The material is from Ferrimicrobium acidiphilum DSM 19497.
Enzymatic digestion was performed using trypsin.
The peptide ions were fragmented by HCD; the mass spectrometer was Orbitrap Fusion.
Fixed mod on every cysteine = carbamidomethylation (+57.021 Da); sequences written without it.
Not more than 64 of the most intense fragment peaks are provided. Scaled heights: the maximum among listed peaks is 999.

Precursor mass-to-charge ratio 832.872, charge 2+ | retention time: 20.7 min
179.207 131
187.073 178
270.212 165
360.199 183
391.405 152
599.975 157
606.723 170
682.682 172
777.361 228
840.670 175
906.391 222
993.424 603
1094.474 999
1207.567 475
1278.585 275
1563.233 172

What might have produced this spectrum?
1. GEAEALTSESQSDAGGR (0.99)

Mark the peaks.
187.073 b2 | 360.199 y4 | 777.361 y8 | 906.391 y9 | 993.424 y10 | 1094.474 y11 | 1207.567 y12 | 1278.585 y13

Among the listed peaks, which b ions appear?
b2.

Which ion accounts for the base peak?
The ion y11 gives the peak at m/z 1094.474; it corresponds to the last 11 residues (TSESQSDAGGR), charge 1+.

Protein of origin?
Transcriptional regulator YqjI (yqjI, A0A0D8FT50), residues 122 to 138.